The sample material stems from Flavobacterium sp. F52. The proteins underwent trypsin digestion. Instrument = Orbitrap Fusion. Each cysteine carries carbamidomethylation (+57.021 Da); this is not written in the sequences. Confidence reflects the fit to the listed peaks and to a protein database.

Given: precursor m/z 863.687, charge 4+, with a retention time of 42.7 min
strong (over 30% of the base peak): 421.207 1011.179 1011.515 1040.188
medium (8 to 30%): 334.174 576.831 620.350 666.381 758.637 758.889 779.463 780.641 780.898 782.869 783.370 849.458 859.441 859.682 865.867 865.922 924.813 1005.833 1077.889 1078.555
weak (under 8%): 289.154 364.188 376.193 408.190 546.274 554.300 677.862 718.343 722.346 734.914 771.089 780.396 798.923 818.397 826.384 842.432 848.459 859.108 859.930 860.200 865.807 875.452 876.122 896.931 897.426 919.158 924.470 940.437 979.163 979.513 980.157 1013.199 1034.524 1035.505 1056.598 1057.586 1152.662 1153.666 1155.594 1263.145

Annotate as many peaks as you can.
666.381 → y5
779.463 → y6 +L
1152.662 → y9 +PYI
576.831 → y9^2
620.350 → y10^2 +S
677.862 → y11^2 +D
798.923 → y13^2 +EL
848.459 → y14^2 +V
1155.594 → y19^2
1263.145 → y21^2 +TN
842.432 → y21^3
875.452 → y22^3 +V
924.470 → y23^3 +F
1011.179 → y25^3 +PY
1040.188 → y26^3 +S
780.396 → y26^4
1077.889 → y27^3 +L
334.174 → b3 +GYL
421.207 → b4 +S
364.188 → internal YLS
408.190 → internal PYF
722.346 → internal PYFVTN
780.641 → y26^4 M+1
780.898 → y26^4 M+2
924.813 → y23^3 M+1
1011.515 → y25^3 M+1
1153.666 → y9 M+1

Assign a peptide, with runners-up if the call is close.
GYLSPYFVTNPEKMEVELDSPYILLYDKK (0.99)